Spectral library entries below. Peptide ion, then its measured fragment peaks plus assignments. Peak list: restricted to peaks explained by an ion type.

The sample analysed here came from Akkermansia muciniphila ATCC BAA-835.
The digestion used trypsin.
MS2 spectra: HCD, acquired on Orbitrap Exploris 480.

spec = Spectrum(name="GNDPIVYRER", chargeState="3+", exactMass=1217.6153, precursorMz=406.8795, msms=[(155.045, 79, "b2-NH3"), (172.072, 99, "b2"), (175.119, 110, "y1"), (183.149, 55, "PI-CO internal"), (211.144, 36, "PI internal"), (270.072, 47, "b3-NH3"), (311.515, 58, "y7+++"), (312.167, 45, "y4++"), (361.701, 140, "y5++"), (418.243, 288, "y6++"), (458.256, 46, "y7-NH3++"), (466.769, 999, "y7++"), (524.282, 120, "y8++"), (572.791, 32, "y9-NH3++"), (606.298, 47, "y4-NH3"), (705.369, 70, "y5-NH3"), (722.392, 38, "y5")])
Confidence: confident, 99%